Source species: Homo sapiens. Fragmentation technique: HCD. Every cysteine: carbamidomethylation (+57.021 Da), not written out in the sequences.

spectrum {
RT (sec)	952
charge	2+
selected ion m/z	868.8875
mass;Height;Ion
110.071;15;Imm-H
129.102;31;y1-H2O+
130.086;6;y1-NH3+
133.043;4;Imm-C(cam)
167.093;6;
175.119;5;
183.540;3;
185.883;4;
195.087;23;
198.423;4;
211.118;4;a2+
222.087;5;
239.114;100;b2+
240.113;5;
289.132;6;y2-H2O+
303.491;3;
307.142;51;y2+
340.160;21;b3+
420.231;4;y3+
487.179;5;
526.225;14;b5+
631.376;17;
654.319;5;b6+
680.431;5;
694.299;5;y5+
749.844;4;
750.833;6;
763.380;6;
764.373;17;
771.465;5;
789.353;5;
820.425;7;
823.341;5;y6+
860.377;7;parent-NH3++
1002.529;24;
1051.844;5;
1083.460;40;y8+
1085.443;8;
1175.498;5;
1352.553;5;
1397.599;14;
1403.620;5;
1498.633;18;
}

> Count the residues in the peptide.
14 amino acid residues.

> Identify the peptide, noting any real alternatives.
- THTGEKPYECNICK [high]

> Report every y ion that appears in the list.
y2, y3, y5, y6 and y8.

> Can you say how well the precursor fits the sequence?
The error is -3.1 ppm, given a calculated m/z of 868.8902.

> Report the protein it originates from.
Zinc finger and BTB domain-containing protein 7A (ZBTB7A, O95365), residues 403 to 416.

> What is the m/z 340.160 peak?
The signal at m/z 340.160 is annotated b3+: the first 3 residues (THT), charge 1+.